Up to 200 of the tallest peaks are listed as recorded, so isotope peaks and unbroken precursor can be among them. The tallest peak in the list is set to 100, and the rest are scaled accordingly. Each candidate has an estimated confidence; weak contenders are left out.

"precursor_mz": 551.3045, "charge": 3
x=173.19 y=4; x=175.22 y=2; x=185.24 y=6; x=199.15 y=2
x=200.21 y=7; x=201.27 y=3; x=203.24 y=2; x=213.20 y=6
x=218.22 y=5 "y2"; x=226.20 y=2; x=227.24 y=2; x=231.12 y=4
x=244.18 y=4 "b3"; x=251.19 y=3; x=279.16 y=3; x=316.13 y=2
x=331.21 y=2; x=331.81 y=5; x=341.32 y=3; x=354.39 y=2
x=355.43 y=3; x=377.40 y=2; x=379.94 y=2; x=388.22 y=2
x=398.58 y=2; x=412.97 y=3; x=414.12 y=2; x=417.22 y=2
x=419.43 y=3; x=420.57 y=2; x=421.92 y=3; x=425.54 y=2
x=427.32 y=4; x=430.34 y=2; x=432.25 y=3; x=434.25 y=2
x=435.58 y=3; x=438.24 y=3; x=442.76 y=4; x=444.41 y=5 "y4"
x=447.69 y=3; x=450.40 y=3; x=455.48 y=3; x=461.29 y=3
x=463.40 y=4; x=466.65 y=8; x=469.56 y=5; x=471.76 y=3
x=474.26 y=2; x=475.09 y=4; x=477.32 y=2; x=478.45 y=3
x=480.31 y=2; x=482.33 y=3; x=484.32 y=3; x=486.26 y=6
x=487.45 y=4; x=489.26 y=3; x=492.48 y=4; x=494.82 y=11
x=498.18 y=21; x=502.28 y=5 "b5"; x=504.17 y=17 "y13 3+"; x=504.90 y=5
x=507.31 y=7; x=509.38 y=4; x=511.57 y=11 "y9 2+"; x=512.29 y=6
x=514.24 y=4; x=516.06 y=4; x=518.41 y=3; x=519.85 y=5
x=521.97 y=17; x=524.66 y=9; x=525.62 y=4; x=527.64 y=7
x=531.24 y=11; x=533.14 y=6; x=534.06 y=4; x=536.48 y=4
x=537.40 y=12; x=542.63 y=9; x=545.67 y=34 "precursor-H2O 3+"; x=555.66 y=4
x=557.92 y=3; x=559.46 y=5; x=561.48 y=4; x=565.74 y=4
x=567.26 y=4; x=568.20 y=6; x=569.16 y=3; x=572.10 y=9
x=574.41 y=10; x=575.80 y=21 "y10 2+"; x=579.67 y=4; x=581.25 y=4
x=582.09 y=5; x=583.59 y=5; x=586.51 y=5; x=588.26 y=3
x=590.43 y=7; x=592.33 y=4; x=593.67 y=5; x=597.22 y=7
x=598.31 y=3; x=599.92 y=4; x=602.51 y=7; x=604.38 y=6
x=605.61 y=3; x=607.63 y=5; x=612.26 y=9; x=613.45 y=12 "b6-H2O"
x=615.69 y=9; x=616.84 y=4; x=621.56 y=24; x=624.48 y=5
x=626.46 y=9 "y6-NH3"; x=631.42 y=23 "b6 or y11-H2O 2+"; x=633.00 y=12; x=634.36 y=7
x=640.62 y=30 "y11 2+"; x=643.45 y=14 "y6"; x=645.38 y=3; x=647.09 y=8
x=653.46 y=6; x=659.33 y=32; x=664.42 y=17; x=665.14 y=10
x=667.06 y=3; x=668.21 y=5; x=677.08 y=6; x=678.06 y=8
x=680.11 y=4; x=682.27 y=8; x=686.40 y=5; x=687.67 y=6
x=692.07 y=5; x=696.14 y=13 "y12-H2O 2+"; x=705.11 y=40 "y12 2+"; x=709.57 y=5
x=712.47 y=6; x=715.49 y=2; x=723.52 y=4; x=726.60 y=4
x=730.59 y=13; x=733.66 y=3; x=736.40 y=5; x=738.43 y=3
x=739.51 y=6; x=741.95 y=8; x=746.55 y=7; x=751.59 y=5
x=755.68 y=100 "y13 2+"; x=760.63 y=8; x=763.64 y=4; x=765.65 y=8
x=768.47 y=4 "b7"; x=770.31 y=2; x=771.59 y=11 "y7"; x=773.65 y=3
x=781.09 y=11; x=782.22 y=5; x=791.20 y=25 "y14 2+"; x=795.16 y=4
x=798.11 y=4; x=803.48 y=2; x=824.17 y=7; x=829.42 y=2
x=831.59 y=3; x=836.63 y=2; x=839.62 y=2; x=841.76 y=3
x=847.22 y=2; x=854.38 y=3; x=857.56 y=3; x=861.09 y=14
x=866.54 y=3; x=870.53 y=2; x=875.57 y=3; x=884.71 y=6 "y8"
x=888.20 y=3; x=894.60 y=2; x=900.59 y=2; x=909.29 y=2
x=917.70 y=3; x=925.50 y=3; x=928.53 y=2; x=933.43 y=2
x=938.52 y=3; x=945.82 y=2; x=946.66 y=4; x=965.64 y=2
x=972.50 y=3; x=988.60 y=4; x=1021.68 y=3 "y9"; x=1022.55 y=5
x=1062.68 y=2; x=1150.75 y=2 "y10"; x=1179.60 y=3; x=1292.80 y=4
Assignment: AATEEEHLKAQLLAK (confidence 0.99)
Modifications: none; Theoretical neutral mass: 1650.8941 Da; Precursor error: -1.5 ppm; Share of listed intensity explained: 31%; Protein: MICOS complex subunit MIC19 isoform X1 (CHCHD3, A0A6J0UCK6); Taxon: Pogona vitticeps; Precursor neutral mass: 1650.892 Da

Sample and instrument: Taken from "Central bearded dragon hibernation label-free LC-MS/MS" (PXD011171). Source organism: Pogona vitticeps. The proteins underwent trypsin digestion. Note that the instrument was Orbitrap Fusion Lumos. Fragment m/z values are accurate only to about 0.5.